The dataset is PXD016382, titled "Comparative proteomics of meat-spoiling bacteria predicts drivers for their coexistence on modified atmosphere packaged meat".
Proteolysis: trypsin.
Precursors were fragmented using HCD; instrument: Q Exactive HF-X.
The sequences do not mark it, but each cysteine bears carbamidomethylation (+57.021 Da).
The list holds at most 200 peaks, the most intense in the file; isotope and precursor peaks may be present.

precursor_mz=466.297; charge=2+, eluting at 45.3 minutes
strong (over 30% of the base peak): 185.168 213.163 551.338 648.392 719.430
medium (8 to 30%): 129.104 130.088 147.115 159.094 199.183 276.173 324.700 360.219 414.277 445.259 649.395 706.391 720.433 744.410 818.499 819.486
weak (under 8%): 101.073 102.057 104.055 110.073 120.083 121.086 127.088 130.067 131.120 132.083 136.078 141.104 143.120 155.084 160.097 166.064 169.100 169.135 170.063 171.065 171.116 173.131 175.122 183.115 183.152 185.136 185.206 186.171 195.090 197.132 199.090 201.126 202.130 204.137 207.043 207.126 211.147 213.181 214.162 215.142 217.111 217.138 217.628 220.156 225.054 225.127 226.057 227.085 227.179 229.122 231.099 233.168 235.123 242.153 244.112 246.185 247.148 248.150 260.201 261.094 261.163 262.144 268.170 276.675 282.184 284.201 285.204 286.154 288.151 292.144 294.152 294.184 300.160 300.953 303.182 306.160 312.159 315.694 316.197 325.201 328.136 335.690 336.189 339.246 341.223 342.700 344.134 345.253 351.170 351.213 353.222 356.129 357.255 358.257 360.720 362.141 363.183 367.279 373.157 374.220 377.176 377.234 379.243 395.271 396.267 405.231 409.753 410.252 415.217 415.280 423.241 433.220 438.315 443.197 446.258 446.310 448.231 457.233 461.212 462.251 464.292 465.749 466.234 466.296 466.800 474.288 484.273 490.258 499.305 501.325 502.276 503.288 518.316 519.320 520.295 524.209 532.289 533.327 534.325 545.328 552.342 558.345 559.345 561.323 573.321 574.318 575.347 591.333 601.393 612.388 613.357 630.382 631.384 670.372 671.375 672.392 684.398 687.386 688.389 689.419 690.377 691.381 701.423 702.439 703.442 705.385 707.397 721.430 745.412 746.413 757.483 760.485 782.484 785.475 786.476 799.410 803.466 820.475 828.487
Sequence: LVAPHGPLK (prob. 0.99)
Theoretical neutral mass: 930.5651 Da
Intensity explained: 63%
Protein: Glycosyl transferase family 1 domain-containing protein (CNY62_04685, A0A1D2LXV5)
Location: 756-764
Termini: one end was not made by the enzyme
Stretches of unproven order: none
Annotated peaks:
imm H 110.073
internal-GP-CO 127.088
y1-H2O 129.104
y1-NH3 130.088
internal-AP-CO 141.104
internal-VA-CO 143.120
y1 147.115
internal-GP 155.084
internal-AP 169.100
internal-VA 171.116
internal-PL-CO 183.152
a2 185.168
a2 13C 186.171
internal-HG 195.090
internal-PH-CO 207.126
internal-PL 211.147
b2 213.163
internal-PH 235.123
y2 260.201
internal-VAP 268.170
y5(2+) 276.173
y5(2+) 13C 276.675
b3 284.201
b3 13C 285.204
internal-PHG 292.144
internal-APH 306.160
y6(2+) 324.700
y6(2+) 13C 325.201
y3-H2O 339.246
y3 357.255
y3 13C 358.257
y7(2+) 360.219
y7(2+) 13C 360.720
internal-APHG 363.183
y4-H2O 396.267
internal-VAPH 405.231
y8(2+) 409.753
y8(2+) 13C 410.252
y4 414.277
y4 13C 415.280
prec(2+) 466.296
prec(2+) 13C 466.800
b5 518.316
y5 551.338
y5 13C 552.342
y6 648.392
y6 13C 649.395
b7 672.392
y7 719.430
y7 13C 720.433
y7 13C2 721.430
a8 757.483
b8 785.475
b8 13C 786.476
y8 818.499